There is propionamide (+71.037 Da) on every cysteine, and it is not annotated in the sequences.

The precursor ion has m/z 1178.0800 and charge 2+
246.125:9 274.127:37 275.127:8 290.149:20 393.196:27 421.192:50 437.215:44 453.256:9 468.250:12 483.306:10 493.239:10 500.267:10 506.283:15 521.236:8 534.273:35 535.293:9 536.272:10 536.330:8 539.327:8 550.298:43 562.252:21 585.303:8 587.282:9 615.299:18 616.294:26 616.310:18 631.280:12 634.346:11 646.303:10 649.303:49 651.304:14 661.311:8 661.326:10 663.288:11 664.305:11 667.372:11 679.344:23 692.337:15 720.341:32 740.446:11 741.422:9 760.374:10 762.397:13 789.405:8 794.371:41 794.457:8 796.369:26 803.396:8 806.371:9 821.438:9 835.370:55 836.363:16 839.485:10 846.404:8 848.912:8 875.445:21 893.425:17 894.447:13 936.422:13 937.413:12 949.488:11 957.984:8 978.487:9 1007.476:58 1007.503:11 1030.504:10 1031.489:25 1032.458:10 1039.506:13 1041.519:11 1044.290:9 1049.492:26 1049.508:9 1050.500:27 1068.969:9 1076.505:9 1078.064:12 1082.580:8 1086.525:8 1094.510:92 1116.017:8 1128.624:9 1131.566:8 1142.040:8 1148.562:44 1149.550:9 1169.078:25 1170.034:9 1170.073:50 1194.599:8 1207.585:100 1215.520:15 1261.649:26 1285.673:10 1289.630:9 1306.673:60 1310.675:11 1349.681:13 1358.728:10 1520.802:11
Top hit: CVFLDADTLVLSNVDELFDR
Confidence in the match: 0.99
Modifications: only the fixed ones; Mass error: -0.4 ppm; Explained intensity: 57%; Source protein: Glycogenin-2 (GYG2, O15488); Position in protein: 131-150; Protein's organism: Homo sapiens; Observed mass: 2354.145 Da
Fragment matches:
a2: 246.125
b2: 274.127
y2: 290.149
a3: 393.196
b3: 421.192
y3: 437.215
a4: 506.283
b4: 534.273
y4: 550.298
b5-H2O: 631.280
b5: 649.303
y5-H2O: 661.326
y5: 679.344
b6: 720.341
y6: 794.371
b7: 835.370
y7: 893.425
b8: 936.422
y8: 1007.476
b9-H2O: 1031.489
y18^2: 1041.519
b9: 1049.492
b9 iso1: 1050.500
y9-H2O: 1076.505
y9: 1094.510
b10: 1148.562
precursor-H2O^2: 1169.078
y10: 1207.585
b11: 1261.649
y11-NH3: 1289.630
y11: 1306.673
y13: 1520.802

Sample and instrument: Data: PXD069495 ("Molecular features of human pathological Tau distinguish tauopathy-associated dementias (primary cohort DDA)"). This sample is of Homo sapiens origin. The protease used was trypsin. Instrument for these spectra: timsTOF Pro.